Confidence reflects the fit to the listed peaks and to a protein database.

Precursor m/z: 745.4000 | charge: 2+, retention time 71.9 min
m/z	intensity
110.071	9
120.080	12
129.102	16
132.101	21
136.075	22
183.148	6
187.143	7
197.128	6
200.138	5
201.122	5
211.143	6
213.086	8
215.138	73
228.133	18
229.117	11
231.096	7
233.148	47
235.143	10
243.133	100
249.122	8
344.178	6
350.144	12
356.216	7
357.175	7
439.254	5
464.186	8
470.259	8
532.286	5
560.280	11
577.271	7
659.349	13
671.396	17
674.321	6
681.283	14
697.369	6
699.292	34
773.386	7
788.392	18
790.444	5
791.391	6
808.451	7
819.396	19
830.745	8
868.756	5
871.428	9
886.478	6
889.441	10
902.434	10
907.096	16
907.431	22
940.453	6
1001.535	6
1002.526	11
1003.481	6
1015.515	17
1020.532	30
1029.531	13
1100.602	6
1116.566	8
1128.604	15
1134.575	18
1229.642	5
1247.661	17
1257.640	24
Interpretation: LEINPDHPIVETL
Assignment confidence: 99%
Alternative assignments: none found
Precursor error: +2.0 ppm | Share of listed intensity explained: 66% | Bonds covered: 9 of 12 | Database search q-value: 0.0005 | Measured neutral mass: 1488.785 Da | Order not fixed by the main ion series: L1-E2, P5-D6, P8-I9
Labelled peaks:
110.071: imm. H
132.101: y1
183.148: int PI-CO
200.138: int IN-CO
201.122: int VE-CO
211.143: int PI
213.086: int PD
215.138: a2
228.133: int IN
229.117: int VE
231.096: int ET
233.148: y2
243.133: b2
344.178: y3-H2O
350.144: int PDH
356.216: b3
357.175: int EIN
439.254: int PIVE
464.186: int NPDH
470.259: b4
560.280: int PDHPI
659.349: int PDHPIV
671.396: y6
790.444: y7-H2O
808.451: y7
819.396: b7
1001.535: a9
1002.526: y9-H2O
1020.532: y9
1029.531: b9
1100.602: a10
1116.566: y10-H2O
1128.604: b10
1134.575: y10
1229.642: y11-H2O
1247.661: y11
1257.640: b11

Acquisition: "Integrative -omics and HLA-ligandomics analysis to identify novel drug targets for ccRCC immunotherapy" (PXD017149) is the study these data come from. The sample was obtained from Homo sapiens. HLA class I (W6/32) and class II (Tü39, L243) peptide complexes immunoaffinity purified from tissue; peptides analysed by reversed-phase nanoLC-MS/MS on LTQ Orbitrap, five technical replicates per sample; Proteome Discoverer search, unspecific cleavage, 5% FDR. Sample conditions: material: tumor tissue; clinical group: clear cell renal cell carcinoma; extract: HLA class II peptides (Tü39 and L243 immunoprecipitation). Proteolytic digestion was not part of the sample preparation. Peptides were fragmented with HCD and the spectra were recorded on LTQ Orbitrap.